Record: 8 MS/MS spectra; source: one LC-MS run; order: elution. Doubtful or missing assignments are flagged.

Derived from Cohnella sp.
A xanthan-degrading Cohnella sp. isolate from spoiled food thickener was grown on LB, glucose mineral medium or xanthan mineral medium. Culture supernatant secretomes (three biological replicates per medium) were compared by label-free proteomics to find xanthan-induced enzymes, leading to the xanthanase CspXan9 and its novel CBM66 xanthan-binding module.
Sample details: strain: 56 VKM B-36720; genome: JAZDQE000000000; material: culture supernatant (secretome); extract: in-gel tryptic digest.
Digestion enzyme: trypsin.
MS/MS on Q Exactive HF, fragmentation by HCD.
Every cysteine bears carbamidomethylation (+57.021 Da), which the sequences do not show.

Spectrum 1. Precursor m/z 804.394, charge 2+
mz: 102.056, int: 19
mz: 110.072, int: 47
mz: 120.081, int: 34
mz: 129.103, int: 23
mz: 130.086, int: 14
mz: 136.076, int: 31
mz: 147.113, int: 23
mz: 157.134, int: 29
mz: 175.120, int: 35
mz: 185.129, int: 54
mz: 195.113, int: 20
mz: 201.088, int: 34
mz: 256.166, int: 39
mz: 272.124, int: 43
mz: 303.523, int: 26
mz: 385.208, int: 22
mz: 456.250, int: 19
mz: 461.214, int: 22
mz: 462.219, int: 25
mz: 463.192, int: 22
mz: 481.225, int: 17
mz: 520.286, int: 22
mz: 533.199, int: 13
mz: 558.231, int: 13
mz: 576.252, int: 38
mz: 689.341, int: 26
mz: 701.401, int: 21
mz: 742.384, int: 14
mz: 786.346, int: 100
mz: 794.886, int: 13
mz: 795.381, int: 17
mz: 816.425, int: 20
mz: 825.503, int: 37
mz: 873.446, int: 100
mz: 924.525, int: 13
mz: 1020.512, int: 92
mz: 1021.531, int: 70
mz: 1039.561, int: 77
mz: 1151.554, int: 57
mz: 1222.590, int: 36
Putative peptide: ALAEAMFGDENAVIR isolated at M+1, probability 0.60; else AIAEAMFGDENAVIR isolated at M+1, probability 0.30
Mass alone cannot separate the I and L versions.
Interpreted peaks, taking the likeliest candidate:
mz: 102.056, int: 19 imm. E
mz: 110.072, int: 47 ?
mz: 120.081, int: 34 imm. F
mz: 129.103, int: 23 ?
mz: 130.086, int: 14 ?
mz: 136.076, int: 31 ?
mz: 147.113, int: 23 ?
mz: 157.134, int: 29 a2
mz: 175.120, int: 35 y1
mz: 185.129, int: 54 b2
mz: 195.113, int: 20 ?
mz: 201.088, int: 34 AE internal
mz: 256.166, int: 39 b3
mz: 272.124, int: 43 AEA internal
mz: 303.523, int: 26 ?
mz: 385.208, int: 22 b4
mz: 456.250, int: 19 b5
mz: 461.214, int: 22 ?
mz: 462.219, int: 25 ?
mz: 463.192, int: 22 ?
mz: 481.225, int: 17 ?
mz: 520.286, int: 22 ?
mz: 533.199, int: 13 ?
mz: 558.231, int: 13 ?
mz: 576.252, int: 38 ?
mz: 689.341, int: 26 ?
mz: 701.401, int: 21 y6
mz: 742.384, int: 14 ?
mz: 786.346, int: 100 ?
mz: 794.886, int: 13 ?
mz: 795.381, int: 17 precursor-NH3 2+
mz: 816.425, int: 20 y7
mz: 825.503, int: 37 ?
mz: 873.446, int: 100 y8
mz: 924.525, int: 13 ?
mz: 1020.512, int: 92 y9
mz: 1021.531, int: 70 ?
mz: 1039.561, int: 77 ?
mz: 1151.554, int: 57 y10
mz: 1222.590, int: 36 y11

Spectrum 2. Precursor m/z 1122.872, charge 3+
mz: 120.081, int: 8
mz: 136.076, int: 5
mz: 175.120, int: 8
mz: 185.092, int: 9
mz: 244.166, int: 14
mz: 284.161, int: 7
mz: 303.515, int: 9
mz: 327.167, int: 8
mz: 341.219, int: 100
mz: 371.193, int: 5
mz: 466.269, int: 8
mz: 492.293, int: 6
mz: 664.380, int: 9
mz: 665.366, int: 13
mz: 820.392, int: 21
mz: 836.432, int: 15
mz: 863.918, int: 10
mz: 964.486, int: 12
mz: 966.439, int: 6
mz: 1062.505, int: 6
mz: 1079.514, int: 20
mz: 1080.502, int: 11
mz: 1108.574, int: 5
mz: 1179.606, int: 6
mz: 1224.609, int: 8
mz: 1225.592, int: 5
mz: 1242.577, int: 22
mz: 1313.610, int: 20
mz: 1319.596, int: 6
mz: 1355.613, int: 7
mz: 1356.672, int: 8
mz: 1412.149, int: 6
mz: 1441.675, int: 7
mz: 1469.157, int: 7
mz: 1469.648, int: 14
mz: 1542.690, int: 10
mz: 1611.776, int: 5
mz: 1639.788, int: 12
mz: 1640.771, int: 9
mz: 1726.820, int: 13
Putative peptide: SPVSLYNPHIATMEADPTQAYDQGDATGFIR isolated at M+1, probability 0.99
Monoisotopic mass: 3364.5670 Da; Explained intensity: 51%
Interpreted peaks:
mz: 120.081, int: 8 imm. F
mz: 136.076, int: 5 imm. Y
mz: 175.120, int: 8 y1
mz: 185.092, int: 9 b2
mz: 244.166, int: 14 ?
mz: 284.161, int: 7 b3
mz: 303.515, int: 9 ?
mz: 327.167, int: 8 PTQ internal
mz: 341.219, int: 100 ?
mz: 371.193, int: 5 b4
mz: 466.269, int: 8 b5-H2O
mz: 492.293, int: 6 y4
mz: 664.380, int: 9 y6
mz: 665.366, int: 13 ?
mz: 820.392, int: 21 y15 2+
mz: 836.432, int: 15 y8
mz: 863.918, int: 10 b16 2+
mz: 964.486, int: 12 y9
mz: 966.439, int: 6 ?
mz: 1062.505, int: 6 b20 2+
mz: 1079.514, int: 20 y10
mz: 1080.502, int: 11 ?
mz: 1108.574, int: 5 b10
mz: 1179.606, int: 6 b11
mz: 1224.609, int: 8 ?
mz: 1225.592, int: 5 ?
mz: 1242.577, int: 22 y11
mz: 1313.610, int: 20 y12
mz: 1319.596, int: 6 ?
mz: 1355.613, int: 7 ?
mz: 1356.672, int: 8 ?
mz: 1412.149, int: 6 ?
mz: 1441.675, int: 7 y13
mz: 1469.157, int: 7 ?
mz: 1469.648, int: 14 ?
mz: 1542.690, int: 10 ?
mz: 1611.776, int: 5 b15
mz: 1639.788, int: 12 y15
mz: 1640.771, int: 9 ?
mz: 1726.820, int: 13 b16

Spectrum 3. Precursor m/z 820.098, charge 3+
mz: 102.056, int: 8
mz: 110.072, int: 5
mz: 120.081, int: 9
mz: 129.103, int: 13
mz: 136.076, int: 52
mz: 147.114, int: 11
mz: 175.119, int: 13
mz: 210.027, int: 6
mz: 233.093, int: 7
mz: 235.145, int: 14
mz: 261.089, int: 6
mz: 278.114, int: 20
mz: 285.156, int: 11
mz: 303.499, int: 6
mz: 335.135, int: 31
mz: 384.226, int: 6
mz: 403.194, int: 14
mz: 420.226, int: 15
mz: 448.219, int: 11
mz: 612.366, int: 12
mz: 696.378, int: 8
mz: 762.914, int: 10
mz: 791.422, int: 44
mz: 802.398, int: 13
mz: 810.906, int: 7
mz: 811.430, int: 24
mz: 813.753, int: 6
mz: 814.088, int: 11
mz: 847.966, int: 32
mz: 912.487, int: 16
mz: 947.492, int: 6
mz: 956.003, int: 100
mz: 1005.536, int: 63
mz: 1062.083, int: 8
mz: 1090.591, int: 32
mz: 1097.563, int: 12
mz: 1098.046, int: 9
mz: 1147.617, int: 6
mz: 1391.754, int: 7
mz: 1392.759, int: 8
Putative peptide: YNGLVSQ[+0.9840]IGGEDRPGVGLGLGLER isolated at M+1, probability 0.90
Monoisotopic mass: 2456.2660 Da; Explained intensity: 74%
Interpreted peaks:
mz: 102.056, int: 8 imm. E
mz: 110.072, int: 5 ?
mz: 120.081, int: 9 ?
mz: 129.103, int: 13 ?
mz: 136.076, int: 52 imm. Y
mz: 147.114, int: 11 ?
mz: 175.119, int: 13 y1
mz: 210.027, int: 6 ?
mz: 233.093, int: 7 ?
mz: 235.145, int: 14 ?
mz: 261.089, int: 6 b2-NH3
mz: 278.114, int: 20 b2
mz: 285.156, int: 11 NGL internal
mz: 303.499, int: 6 ?
mz: 335.135, int: 31 b3
mz: 384.226, int: 6 NGLV internal
mz: 403.194, int: 14 ?
mz: 420.226, int: 15 a4
mz: 448.219, int: 11 b4
mz: 612.366, int: 12 y12 2+
mz: 696.378, int: 8 ?
mz: 762.914, int: 10 y15 2+
mz: 791.422, int: 44 y16 2+
mz: 802.398, int: 13 ?
mz: 810.906, int: 7 ?
mz: 811.430, int: 24 ?
mz: 813.753, int: 6 ?
mz: 814.088, int: 11 precursor-NH3 3+
mz: 847.966, int: 32 y17 2+
mz: 912.487, int: 16 y18 2+
mz: 947.492, int: 6 y19-NH3 2+
mz: 956.003, int: 100 y19 2+
mz: 1005.536, int: 63 y20 2+
mz: 1062.083, int: 8 y21 2+
mz: 1090.591, int: 32 y22 2+
mz: 1097.563, int: 12 ?
mz: 1098.046, int: 9 ?
mz: 1147.617, int: 6 y23 2+
mz: 1391.754, int: 7 ?
mz: 1392.759, int: 8 ?

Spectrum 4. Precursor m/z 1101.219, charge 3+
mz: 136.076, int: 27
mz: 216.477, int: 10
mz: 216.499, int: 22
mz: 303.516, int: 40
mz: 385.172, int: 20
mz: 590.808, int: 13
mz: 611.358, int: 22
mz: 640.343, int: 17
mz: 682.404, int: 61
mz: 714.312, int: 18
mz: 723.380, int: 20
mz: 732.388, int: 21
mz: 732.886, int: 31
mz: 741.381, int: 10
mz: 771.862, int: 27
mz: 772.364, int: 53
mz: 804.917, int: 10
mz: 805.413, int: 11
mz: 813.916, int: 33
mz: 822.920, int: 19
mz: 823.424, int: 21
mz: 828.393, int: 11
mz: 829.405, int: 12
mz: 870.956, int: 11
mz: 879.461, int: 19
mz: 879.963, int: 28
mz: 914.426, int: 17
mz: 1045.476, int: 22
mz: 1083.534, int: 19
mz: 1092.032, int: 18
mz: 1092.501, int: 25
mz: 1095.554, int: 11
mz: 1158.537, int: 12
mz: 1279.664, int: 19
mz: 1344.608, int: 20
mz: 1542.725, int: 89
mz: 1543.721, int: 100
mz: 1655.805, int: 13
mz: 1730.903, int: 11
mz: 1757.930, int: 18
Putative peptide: IRNQVAPGTEGGVTTYLPTGEIMSIYDASMK isolated at M+2, probability 0.90
Monoisotopic mass: 3298.6214 Da; Explained intensity: 79%
Interpreted peaks:
mz: 136.076, int: 27 imm. Y
mz: 216.477, int: 10 ?
mz: 216.499, int: 22 ?
mz: 303.516, int: 40 ?
mz: 385.172, int: 20 PGTE internal
mz: 590.808, int: 13 b12 2+
mz: 611.358, int: 22 b5
mz: 640.343, int: 17 b13 2+
mz: 682.404, int: 61 b6
mz: 714.312, int: 18 y6
mz: 723.380, int: 20 ?
mz: 732.388, int: 21 b15-H2O 2+
mz: 732.886, int: 31 b15-NH3 2+
mz: 741.381, int: 10 b15 2+
mz: 771.862, int: 27 y14 2+
mz: 772.364, int: 53 y14 2+ 13C
mz: 804.917, int: 10 ?
mz: 805.413, int: 11 ?
mz: 813.916, int: 33 b16-H2O 2+
mz: 822.920, int: 19 b16 2+
mz: 823.424, int: 21 b16 2+ 13C
mz: 828.393, int: 11 y15 2+
mz: 829.405, int: 12 ?
mz: 870.956, int: 11 b17-NH3 2+
mz: 879.461, int: 19 b17 2+
mz: 879.963, int: 28 b17 2+ 13C
mz: 914.426, int: 17 y8
mz: 1045.476, int: 22 y9
mz: 1083.534, int: 19 ?
mz: 1092.032, int: 18 ?
mz: 1092.501, int: 25 ?
mz: 1095.554, int: 11 ?
mz: 1158.537, int: 12 y10
mz: 1279.664, int: 19 b13
mz: 1344.608, int: 20 y12
mz: 1542.725, int: 89 y14
mz: 1543.721, int: 100 y14 13C
mz: 1655.805, int: 13 y15
mz: 1730.903, int: 11 ?
mz: 1757.930, int: 18 b17

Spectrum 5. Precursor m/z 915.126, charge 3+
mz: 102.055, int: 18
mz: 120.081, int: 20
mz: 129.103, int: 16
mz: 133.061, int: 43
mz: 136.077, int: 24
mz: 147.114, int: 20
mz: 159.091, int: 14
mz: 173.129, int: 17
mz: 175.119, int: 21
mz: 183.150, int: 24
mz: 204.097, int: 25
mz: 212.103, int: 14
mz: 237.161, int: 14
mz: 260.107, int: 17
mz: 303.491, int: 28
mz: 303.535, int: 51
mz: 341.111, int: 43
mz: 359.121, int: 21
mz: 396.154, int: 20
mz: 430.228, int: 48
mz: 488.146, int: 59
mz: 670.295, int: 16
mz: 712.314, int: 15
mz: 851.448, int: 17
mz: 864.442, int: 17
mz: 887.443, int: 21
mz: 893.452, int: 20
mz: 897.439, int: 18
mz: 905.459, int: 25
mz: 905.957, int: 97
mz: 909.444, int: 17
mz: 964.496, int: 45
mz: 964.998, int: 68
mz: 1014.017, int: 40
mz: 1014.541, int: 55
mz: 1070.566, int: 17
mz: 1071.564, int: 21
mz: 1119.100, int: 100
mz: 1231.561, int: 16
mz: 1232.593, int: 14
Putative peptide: ENDM[+15.9949]PIVSLAAIIQHNTSGFASPADK isolated at M+1, probability 0.90
Monoisotopic mass: 2741.3330 Da; Explained intensity: 49%
Interpreted peaks:
mz: 102.055, int: 18 a1
mz: 120.081, int: 20 imm. F
mz: 129.103, int: 16 y1-H2O
mz: 133.061, int: 43 ?
mz: 136.077, int: 24 ?
mz: 147.114, int: 20 y1
mz: 159.091, int: 14 ?
mz: 173.129, int: 17 ?
mz: 175.119, int: 21 ?
mz: 183.150, int: 24 ?
mz: 204.097, int: 25 ?
mz: 212.103, int: 14 ?
mz: 237.161, int: 14 ?
mz: 260.107, int: 17 ?
mz: 303.491, int: 28 ?
mz: 303.535, int: 51 ?
mz: 341.111, int: 43 b3-H2O
mz: 359.121, int: 21 b3
mz: 396.154, int: 20 ?
mz: 430.228, int: 48 y4
mz: 488.146, int: 59 b4-H2O
mz: 670.295, int: 16 ?
mz: 712.314, int: 15 ?
mz: 851.448, int: 17 ?
mz: 864.442, int: 17 y17 2+
mz: 887.443, int: 21 ?
mz: 893.452, int: 20 precursor-CH4SO 3+
mz: 897.439, int: 18 ?
mz: 905.459, int: 25 ?
mz: 905.957, int: 97 ?
mz: 909.444, int: 17 ?
mz: 964.496, int: 45 y19 2+
mz: 964.998, int: 68 y19 2+ 13C
mz: 1014.017, int: 40 y20 2+
mz: 1014.541, int: 55 ?
mz: 1070.566, int: 17 y21 2+
mz: 1071.564, int: 21 ?
mz: 1119.100, int: 100 y22 2+
mz: 1231.561, int: 16 y12
mz: 1232.593, int: 14 b24-NH3 2+

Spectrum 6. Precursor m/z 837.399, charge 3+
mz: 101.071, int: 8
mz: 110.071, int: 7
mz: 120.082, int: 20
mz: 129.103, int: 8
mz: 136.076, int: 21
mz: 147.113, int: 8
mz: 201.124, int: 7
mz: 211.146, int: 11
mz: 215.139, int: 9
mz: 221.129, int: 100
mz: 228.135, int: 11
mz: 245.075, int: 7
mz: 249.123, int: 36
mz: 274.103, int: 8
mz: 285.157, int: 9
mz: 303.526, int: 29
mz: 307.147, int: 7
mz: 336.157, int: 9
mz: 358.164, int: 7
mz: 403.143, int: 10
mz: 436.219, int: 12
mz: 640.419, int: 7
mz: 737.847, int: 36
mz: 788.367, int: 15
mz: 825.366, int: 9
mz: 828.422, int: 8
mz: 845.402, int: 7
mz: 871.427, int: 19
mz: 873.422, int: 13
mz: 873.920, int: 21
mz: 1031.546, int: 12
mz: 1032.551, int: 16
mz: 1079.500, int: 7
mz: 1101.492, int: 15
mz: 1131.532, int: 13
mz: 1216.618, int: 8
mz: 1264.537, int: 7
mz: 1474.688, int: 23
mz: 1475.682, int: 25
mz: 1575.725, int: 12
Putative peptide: TFSADELGITPLYFEHSFFCK isolated at M+1, probability 0.99
Monoisotopic mass: 2508.1671 Da; Explained intensity: 70%
Interpreted peaks:
mz: 101.071, int: 8 ?
mz: 110.071, int: 7 imm. H
mz: 120.082, int: 20 imm. F
mz: 129.103, int: 8 y1-H2O
mz: 136.076, int: 21 imm. Y
mz: 147.113, int: 8 y1
mz: 201.124, int: 7 ?
mz: 211.146, int: 11 PL internal
mz: 215.139, int: 9 IT internal
mz: 221.129, int: 100 a2
mz: 228.135, int: 11 ?
mz: 245.075, int: 7 DE internal
mz: 249.123, int: 36 b2
mz: 274.103, int: 8 SAD internal
mz: 285.157, int: 9 ?
mz: 303.526, int: 29 ?
mz: 307.147, int: 7 y2
mz: 336.157, int: 9 b3
mz: 358.164, int: 7 DEL internal
mz: 403.143, int: 10 ?
mz: 436.219, int: 12 ?
mz: 640.419, int: 7 ?
mz: 737.847, int: 36 y11 2+
mz: 788.367, int: 15 y12 2+
mz: 825.366, int: 9 y6
mz: 828.422, int: 8 ?
mz: 845.402, int: 7 ?
mz: 871.427, int: 19 ?
mz: 873.422, int: 13 y14 2+
mz: 873.920, int: 21 y14 2+ 13C
mz: 1031.546, int: 12 ?
mz: 1032.551, int: 16 ?
mz: 1079.500, int: 7 ?
mz: 1101.492, int: 15 y8
mz: 1131.532, int: 13 ?
mz: 1216.618, int: 8 ?
mz: 1264.537, int: 7 y9
mz: 1474.688, int: 23 y11
mz: 1475.682, int: 25 y11 13C
mz: 1575.725, int: 12 y12

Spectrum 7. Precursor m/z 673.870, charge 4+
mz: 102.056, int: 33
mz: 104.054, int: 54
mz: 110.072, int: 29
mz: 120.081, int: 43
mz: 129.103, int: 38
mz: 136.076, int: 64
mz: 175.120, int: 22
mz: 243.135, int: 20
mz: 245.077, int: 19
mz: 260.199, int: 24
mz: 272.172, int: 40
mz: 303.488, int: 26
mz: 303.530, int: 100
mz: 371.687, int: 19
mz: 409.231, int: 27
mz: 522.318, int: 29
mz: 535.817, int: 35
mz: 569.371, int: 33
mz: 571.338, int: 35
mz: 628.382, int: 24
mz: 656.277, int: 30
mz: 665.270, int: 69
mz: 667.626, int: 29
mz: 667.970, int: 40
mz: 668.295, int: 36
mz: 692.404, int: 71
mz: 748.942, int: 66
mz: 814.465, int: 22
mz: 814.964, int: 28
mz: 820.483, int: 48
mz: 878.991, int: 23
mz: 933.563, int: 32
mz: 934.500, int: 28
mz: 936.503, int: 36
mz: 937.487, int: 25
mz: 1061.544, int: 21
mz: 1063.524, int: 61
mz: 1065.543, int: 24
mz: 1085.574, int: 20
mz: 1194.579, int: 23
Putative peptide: KLDVISYDEMLELAHLGAAVLHPR isolated at M+2, probability 0.99
Monoisotopic mass: 2689.4262 Da; Explained intensity: 62%
Interpreted peaks:
mz: 102.056, int: 33 imm. E
mz: 104.054, int: 54 imm. M
mz: 110.072, int: 29 imm. H
mz: 120.081, int: 43 ?
mz: 129.103, int: 38 ?
mz: 136.076, int: 64 imm. Y
mz: 175.120, int: 22 y1
mz: 243.135, int: 20 LE internal
mz: 245.077, int: 19 DE internal
mz: 260.199, int: 24 ?
mz: 272.172, int: 40 y2
mz: 303.488, int: 26 ?
mz: 303.530, int: 100 ?
mz: 371.687, int: 19 ?
mz: 409.231, int: 27 y3
mz: 522.318, int: 29 y4
mz: 535.817, int: 35 y10 2+
mz: 569.371, int: 33 b5
mz: 571.338, int: 35 y11 2+
mz: 628.382, int: 24 ?
mz: 656.277, int: 30 ?
mz: 665.270, int: 69 ?
mz: 667.626, int: 29 ?
mz: 667.970, int: 40 ?
mz: 668.295, int: 36 ?
mz: 692.404, int: 71 y13 2+
mz: 748.942, int: 66 y14 2+
mz: 814.465, int: 22 y15 2+
mz: 814.964, int: 28 y15 2+ 13C
mz: 820.483, int: 48 y8
mz: 878.991, int: 23 y16 2+
mz: 933.563, int: 32 y9
mz: 934.500, int: 28 b8
mz: 936.503, int: 36 y17 2+
mz: 937.487, int: 25 ?
mz: 1061.544, int: 21 y19 2+
mz: 1063.524, int: 61 b9
mz: 1065.543, int: 24 ?
mz: 1085.574, int: 20 ?
mz: 1194.579, int: 23 b10

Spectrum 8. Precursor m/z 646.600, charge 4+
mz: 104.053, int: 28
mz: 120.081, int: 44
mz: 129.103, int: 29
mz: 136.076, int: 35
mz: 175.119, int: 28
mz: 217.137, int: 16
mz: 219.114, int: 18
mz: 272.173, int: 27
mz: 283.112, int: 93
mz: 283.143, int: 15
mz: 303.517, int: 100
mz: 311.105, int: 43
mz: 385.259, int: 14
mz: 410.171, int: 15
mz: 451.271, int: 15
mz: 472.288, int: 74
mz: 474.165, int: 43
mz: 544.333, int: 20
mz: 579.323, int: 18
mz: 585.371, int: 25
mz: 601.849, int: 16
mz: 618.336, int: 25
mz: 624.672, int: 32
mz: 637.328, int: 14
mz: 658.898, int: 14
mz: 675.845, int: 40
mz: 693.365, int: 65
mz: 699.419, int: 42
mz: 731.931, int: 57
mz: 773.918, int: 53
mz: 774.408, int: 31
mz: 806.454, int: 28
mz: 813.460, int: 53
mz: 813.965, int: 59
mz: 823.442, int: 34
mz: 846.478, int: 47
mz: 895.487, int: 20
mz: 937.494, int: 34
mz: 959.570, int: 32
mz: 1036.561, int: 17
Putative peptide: ASVHELLDKLEDPVVMLNQYIR isolated at M+1, probability 0.90
Monoisotopic mass: 2581.3574 Da; Explained intensity: 31%
Interpreted peaks:
mz: 104.053, int: 28 imm. M
mz: 120.081, int: 44 ?
mz: 129.103, int: 29 ?
mz: 136.076, int: 35 imm. Y
mz: 175.119, int: 28 y1
mz: 217.137, int: 16 ?
mz: 219.114, int: 18 ?
mz: 272.173, int: 27 ?
mz: 283.112, int: 93 ?
mz: 283.143, int: 15 ?
mz: 303.517, int: 100 ?
mz: 311.105, int: 43 ?
mz: 385.259, int: 14 ?
mz: 410.171, int: 15 ?
mz: 451.271, int: 15 y3
mz: 472.288, int: 74 ?
mz: 474.165, int: 43 ?
mz: 544.333, int: 20 ?
mz: 579.323, int: 18 y4
mz: 585.371, int: 25 ?
mz: 601.849, int: 16 ?
mz: 618.336, int: 25 b11 2+
mz: 624.672, int: 32 ?
mz: 637.328, int: 14 b6
mz: 658.898, int: 14 ?
mz: 675.845, int: 40 b12 2+
mz: 693.365, int: 65 y5
mz: 699.419, int: 42 ?
mz: 731.931, int: 57 ?
mz: 773.918, int: 53 b14 2+
mz: 774.408, int: 31 ?
mz: 806.454, int: 28 y6
mz: 813.460, int: 53 ?
mz: 813.965, int: 59 ?
mz: 823.442, int: 34 b15 2+
mz: 846.478, int: 47 ?
mz: 895.487, int: 20 ?
mz: 937.494, int: 34 y7
mz: 959.570, int: 32 ?
mz: 1036.561, int: 17 y8